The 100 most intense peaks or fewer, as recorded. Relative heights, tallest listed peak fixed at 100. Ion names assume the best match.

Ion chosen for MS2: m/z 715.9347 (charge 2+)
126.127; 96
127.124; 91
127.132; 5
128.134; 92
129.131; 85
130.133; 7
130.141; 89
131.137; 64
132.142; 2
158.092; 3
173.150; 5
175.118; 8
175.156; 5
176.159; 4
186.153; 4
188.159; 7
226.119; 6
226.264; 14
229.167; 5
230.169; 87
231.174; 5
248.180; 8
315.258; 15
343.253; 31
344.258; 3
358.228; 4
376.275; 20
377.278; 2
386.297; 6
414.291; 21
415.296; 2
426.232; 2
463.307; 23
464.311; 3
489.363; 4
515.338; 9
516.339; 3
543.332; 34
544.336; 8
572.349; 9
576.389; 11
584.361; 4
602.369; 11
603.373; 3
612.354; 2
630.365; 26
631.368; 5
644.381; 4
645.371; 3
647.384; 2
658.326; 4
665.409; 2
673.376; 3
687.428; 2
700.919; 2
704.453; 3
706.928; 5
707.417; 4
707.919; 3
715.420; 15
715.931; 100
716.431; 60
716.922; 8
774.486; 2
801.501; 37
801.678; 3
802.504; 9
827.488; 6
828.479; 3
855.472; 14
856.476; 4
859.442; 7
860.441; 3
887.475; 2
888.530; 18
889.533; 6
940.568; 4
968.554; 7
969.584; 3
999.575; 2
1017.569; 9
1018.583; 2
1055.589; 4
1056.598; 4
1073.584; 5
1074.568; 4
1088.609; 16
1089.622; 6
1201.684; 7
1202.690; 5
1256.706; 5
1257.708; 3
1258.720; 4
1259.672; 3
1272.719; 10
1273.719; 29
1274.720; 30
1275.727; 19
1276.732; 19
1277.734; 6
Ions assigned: 376.275 [y1] | 463.307 [y2] | 576.389 [y3] | 704.453 [y4] | 801.501 [y5] | 888.530 [y6] | 1017.569 [y7] | 1088.609 [y8] | 343.253 [b1] | 414.291 [b2] | 543.332 [b3] | 630.365 [b4] | 855.472 [b6] | 968.554 [b7] | 1055.589 [b8] | 687.428 [y4-NH3] | 999.575 [y7-H2O] | 612.354 [b4-H2O] | 315.258 [a1] | 386.297 [a2] | 515.338 [a3] | 602.369 [a4] | 940.568 [a7] | 706.928 [precursor-H2O²⁺] | 707.417 [precursor-NH3²⁺] | 715.931 [precursor²⁺] | 226.119 [int PQ] | 426.232 [int SPQL] | 230.169 [tag ion] | 126.127 [tag reporter] | 127.124 [tag reporter] | 127.132 [tag reporter] | 128.134 [tag reporter] | 129.131 [tag reporter] | 130.133 [tag reporter] | 130.141 [tag reporter] | 131.137 [tag reporter] | 132.142 [tag reporter iso1] | 231.174 [tag ion iso1] | 344.258 [b1 iso1] | 377.278 [y1 iso1] | 415.296 [b2 iso1] | 464.311 [y2 iso1] | 516.339 [a3 iso1] | 544.336 [b3 iso1] | 603.373 [a4 iso1] | 631.368 [b4 iso1] | 707.919 [precursor-NH3²⁺ iso1] | 716.431 [precursor²⁺ iso1] | 802.504 [y5 iso1] | 856.476 [b6 iso1] | 889.533 [y6 iso1] | 1056.598 [b8 iso1]
Suggested sequence: [+229.1629]-LAESPQLSK[+229.1629]
Confidence in the match: very high, 99%
Not ruled out: none close
Calculated mass: 1429.8546 Da
Bond coverage: 8 of 8
Protein: Coiled-coil domain-containing protein 102A (CCDC102A, Q96A19)
Protein's organism: Homo sapiens
Measured neutral mass: 1429.855 Da
Order taken from the database: none

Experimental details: Organism of origin: Homo sapiens. Experimental condition: strain: SaOS-2; material: osteosarcoma cells; tmt mix: MST4 overexpression and empty vector control, three replicates each. Digested with trypsin. Instrument: Orbitrap Fusion, HCD.